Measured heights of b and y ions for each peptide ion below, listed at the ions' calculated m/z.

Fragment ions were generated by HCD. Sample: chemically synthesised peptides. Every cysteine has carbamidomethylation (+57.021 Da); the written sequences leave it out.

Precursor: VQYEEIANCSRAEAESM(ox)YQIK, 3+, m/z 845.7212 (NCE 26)
(147.113 | 4) y1,
(228.134 | 59) b2,
(260.197 | 5) y2,
(391.198 | 8) b3,
(520.240 | 3) b4,
(551.319 | 3) y4,
(649.283 | 4) b5,
(671.327 | 1) y11++,
(714.843 | 3) y12++,
(762.367 | 2) b6,
(785.386 | 5) y6,
(794.858 | 6) y13++,
(833.404 | 1) b7,
(851.880 | 18) y14++,
(887.398 | 40) y15++,
(914.429 | 3) y7,
(943.940 | 25) y16++,
(985.466 | 5) y8,
(992.922 | 1) b17++,
(1008.462 | 26) y17++,
(1072.983 | 30) y18++,
(1114.509 | 2) y9,
(1154.515 | 100) y19++,
(1185.546 | 1) y10,
(1218.544 | 2) y20++

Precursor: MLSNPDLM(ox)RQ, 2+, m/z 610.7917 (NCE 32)
(147.076 | 10) y1,
(245.132 | 39) b2,
(303.178 | 6) y2,
(332.164 | 13) b3,
(388.192 | 45) y6++,
(445.213 | 4) y7++,
(446.207 | 4) b4,
(450.213 | 8) y3,
(545.271 | 2) y9++,
(563.297 | 20) y4,
(678.324 | 12) y5,
(775.377 | 100) y6,
(889.420 | 18) y7,
(976.452 | 59) y8,
(1089.536 | 5) y9

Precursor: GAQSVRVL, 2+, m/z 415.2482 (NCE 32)
(129.066 | 23) b2,
(132.102 | 16) y1,
(231.170 | 5) y2,
(257.124 | 2) b3,
(300.167 | 2) b6++,
(351.219 | 6) y6++,
(387.271 | 19) y3,
(486.340 | 23) y4,
(573.372 | 100) y5,
(599.326 | 6) b6,
(701.430 | 42) y6

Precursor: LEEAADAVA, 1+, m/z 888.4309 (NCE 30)
(189.123 | 4) y2,
(243.134 | 100) b2,
(372.177 | 89) b3,
(443.214 | 71) b4,
(514.251 | 35) b5,
(629.278 | 90) b6,
(700.315 | 75) b7,
(799.383 | 14) b8

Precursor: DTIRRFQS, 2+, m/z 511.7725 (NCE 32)
(106.050 | 4) y1,
(217.082 | 13) b2,
(234.108 | 3) y2,
(321.688 | 7) b5++,
(395.222 | 9) b6++,
(403.735 | 5) y6++,
(454.259 | 100) y7++,
(459.251 | 19) b7++,
(486.267 | 2) b4,
(537.278 | 7) y4,
(642.368 | 1) b5,
(789.437 | 16) b6

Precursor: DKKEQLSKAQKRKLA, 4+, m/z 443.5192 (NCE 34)
(203.139 | 5) y2,
(244.129 | 9) b2,
(251.137 | 2) b4++,
(331.234 | 2) y3,
(343.889 | 8) y9+++,
(372.248 | 2) y6++,
(381.584 | 3) y10+++,
(407.767 | 25) y7++,
(424.270 | 3) y11+++,
(467.284 | 5) y12+++,
(471.814 | 27) y8++,
(479.272 | 2) b8++,
(487.335 | 6) y4,
(501.267 | 6) b4,
(509.982 | 86) y13+++,
(515.330 | 100) y9++,
(523.646 | 8) b13+++,
(552.681 | 7) y14+++,
(561.341 | 7) b14+++,
(571.872 | 34) y10++,
(615.430 | 8) y5,
(629.325 | 5) b5,
(635.901 | 10) y11++,
(700.423 | 19) y12++,
(743.489 | 8) y6,
(764.470 | 3) y13++,
(814.526 | 12) y7,
(1029.653 | 2) y9

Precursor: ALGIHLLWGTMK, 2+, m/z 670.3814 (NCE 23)
(147.113 | 16) y1,
(185.128 | 12) b2,
(242.150 | 23) b3,
(278.153 | 9) y2,
(355.234 | 19) b4,
(379.201 | 8) y3,
(436.222 | 23) y4,
(492.293 | 29) b5,
(493.268 | 58) y8++,
(531.808 | 5) b10++,
(549.810 | 14) y9++,
(578.321 | 100) y10++,
(605.377 | 32) b6,
(622.302 | 29) y5,
(634.863 | 18) y11++,
(718.461 | 25) b7,
(735.386 | 33) y6,
(848.470 | 39) y7,
(904.540 | 16) b8,
(961.562 | 7) b9,
(985.529 | 89) y8,
(1062.609 | 11) b10,
(1098.613 | 4) y9,
(1155.634 | 22) y10,
(1193.650 | 11) b11

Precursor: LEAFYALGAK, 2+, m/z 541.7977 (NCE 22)
(243.134 | 66) b2,
(275.171 | 4) y3,
(314.171 | 15) b3,
(388.255 | 2) y4,
(420.734 | 2) y8++,
(459.293 | 6) y5,
(461.239 | 3) b4,
(485.256 | 2) y9++,
(622.356 | 18) y6,
(624.303 | 2) b5,
(769.424 | 20) y7,
(840.461 | 100) y8,
(969.504 | 15) y9

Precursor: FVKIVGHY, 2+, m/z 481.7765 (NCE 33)
(182.081 | 100) y1,
(247.144 | 22) b2,
(319.140 | 41) y2,
(358.708 | 47) y6++,
(376.162 | 44) y3,
(408.242 | 18) y7++,
(475.230 | 55) y4,
(588.314 | 63) y5,
(716.409 | 99) y6,
(815.477 | 12) y7

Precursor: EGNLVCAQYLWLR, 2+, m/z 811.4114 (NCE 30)
(175.119 | 13) y1,
(288.203 | 8) y2,
(301.114 | 28) b3,
(414.198 | 13) b4,
(474.282 | 14) y3,
(513.267 | 3) b5,
(587.366 | 8) y4,
(750.430 | 12) y5,
(878.488 | 8) y6,
(949.525 | 22) y7,
(1109.556 | 100) y8,
(1208.625 | 39) y9,
(1321.708 | 7) y10

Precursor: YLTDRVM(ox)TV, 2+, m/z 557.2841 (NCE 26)
(118.086 | 1) y1,
(219.134 | 13) y2,
(277.155 | 27) b2,
(366.169 | 3) y3,
(378.202 | 3) b3,
(419.210 | 1) y7++,
(448.221 | 3) b7++,
(475.752 | 3) y8++,
(498.745 | 4) b8++,
(621.339 | 3) y5,
(649.330 | 3) b5,
(736.366 | 9) y6,
(748.399 | 6) b6,
(837.413 | 100) y7,
(895.434 | 15) b7,
(950.498 | 11) y8,
(996.482 | 3) b8

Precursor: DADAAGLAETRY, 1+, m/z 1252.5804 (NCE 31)
(338.182 | 3) y2,
(373.135 | 4) b4,
(439.230 | 34) y3,
(501.194 | 10) b6,
(568.273 | 3) y4,
(614.278 | 9) b7,
(685.315 | 5) b8,
(809.415 | 3) y7,
(880.452 | 4) y8,
(951.489 | 100) y9,
(1066.516 | 5) y10,
(1071.506 | 10) b11,
(1137.553 | 43) y11

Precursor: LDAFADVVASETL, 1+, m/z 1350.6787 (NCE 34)
(132.102 | 3) y1,
(229.118 | 39) b2,
(233.150 | 11) y2,
(300.155 | 100) b3,
(447.224 | 32) b4,
(449.224 | 1) y4,
(518.261 | 28) b5,
(633.288 | 92) b6,
(732.356 | 59) b7,
(831.425 | 11) b8,
(902.462 | 5) b9

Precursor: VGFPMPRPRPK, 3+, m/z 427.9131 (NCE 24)
(157.097 | 4) b2,
(304.166 | 1) b3,
(441.261 | 1) y7++,
(489.787 | 48) y8++,
(563.321 | 23) y9++,
(591.832 | 100) y10++